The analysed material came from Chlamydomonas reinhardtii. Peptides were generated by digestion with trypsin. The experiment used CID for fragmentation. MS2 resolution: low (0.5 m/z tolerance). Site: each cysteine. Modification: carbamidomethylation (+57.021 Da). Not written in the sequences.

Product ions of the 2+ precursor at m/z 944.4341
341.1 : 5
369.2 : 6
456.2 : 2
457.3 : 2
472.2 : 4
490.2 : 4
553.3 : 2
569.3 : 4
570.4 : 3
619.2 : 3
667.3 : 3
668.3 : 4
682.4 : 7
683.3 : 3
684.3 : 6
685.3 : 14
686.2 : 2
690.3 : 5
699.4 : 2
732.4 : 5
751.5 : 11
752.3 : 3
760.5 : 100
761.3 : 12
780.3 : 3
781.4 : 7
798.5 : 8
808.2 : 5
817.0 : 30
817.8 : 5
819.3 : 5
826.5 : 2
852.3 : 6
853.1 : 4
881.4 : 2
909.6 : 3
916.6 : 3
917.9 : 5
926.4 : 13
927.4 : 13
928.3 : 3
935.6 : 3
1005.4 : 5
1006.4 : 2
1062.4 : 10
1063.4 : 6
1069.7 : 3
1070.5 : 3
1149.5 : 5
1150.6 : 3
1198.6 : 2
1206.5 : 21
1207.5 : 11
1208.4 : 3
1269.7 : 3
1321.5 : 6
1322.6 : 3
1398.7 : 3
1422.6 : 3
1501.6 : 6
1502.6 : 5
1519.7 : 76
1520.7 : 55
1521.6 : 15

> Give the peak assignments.
y4 = 490.2 | y5 = 619.2 | y6 = 690.3 | y7 = 819.3 | y9 = 1005.4 | y10 = 1062.4 | y11 = 1149.5 | y12 = 1206.5 | y13 = 1321.5 | y14 = 1422.6 | y15 = 1519.7 | y15++ = 760.5 | y16++ = 817.0 | y17++ = 852.3 | b4 = 369.2 | b7 = 682.4 | b9 = 826.5 | b13 = 1198.6 | b14 = 1269.7 | b15 = 1398.7 | y4-H2O = 472.2 | y15-H2O = 1501.6 | y15-H2O++ = 751.5 | a9 = 798.5 | parent-H2O++ = 935.6 | b7 isotope = 683.3 | y9 isotope = 1006.4 | y10 isotope = 1063.4 | y11 isotope = 1150.6 | y12 isotope = 1207.5 | y13 isotope = 1322.6 | y15 isotope = 1520.7

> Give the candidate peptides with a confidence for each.
LAALPTDGSGGEEAEEEGR
Reliability: almost certain

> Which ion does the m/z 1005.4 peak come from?
m/z 1005.4 is due to y9, that is, the last 9 residues (GEEAEEEGR), charge 1+.

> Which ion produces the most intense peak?
For m/z 760.5, the assignment is y15++: the last 15 residues (PTDGSGGEEAEEEGR), charge 2+.

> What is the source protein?
Tetratricopeptide SHNi-TPR domain-containing protein (CHLRE_06g280800v5, A0A2K3DPL8), residues 283 to 301.